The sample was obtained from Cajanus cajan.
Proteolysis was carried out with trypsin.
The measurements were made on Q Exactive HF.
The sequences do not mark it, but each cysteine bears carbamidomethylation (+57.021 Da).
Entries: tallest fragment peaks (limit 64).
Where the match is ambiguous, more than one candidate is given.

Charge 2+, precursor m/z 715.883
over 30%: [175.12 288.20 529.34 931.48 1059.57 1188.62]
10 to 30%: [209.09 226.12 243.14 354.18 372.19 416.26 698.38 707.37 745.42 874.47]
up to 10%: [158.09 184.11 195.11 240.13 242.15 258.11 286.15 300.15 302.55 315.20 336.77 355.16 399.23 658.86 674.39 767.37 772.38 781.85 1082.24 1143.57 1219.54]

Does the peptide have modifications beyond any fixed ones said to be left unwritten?
Negative.

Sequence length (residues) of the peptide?
Length: 13 residues.

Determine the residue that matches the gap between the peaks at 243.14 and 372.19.
Gap: 129.05 | Match: glutamate (E) | Residue mass: 129.04

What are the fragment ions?
y1 +R: 175.12
y2 +I: 288.20
y6: 674.39
y7 +A: 745.42
y8 +E: 874.47
y9 +G: 931.48
y10 +K: 1059.57
y11 +E: 1188.62
y12++ +K: 658.86
b2 +NK: 243.14
b3 +E: 372.19
b11: 1143.57
y1-NH3: 158.09
b2-NH3: 226.12
b3-H2O: 354.18
b3-NH3: 355.16
parent-NH3++: 707.37
GEA internal: 258.11

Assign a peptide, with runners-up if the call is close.
NKEKGEAALSDIR, probability 99%

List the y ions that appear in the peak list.
y1, y2, y6, y7, y8, y9, y10, y11 and y12.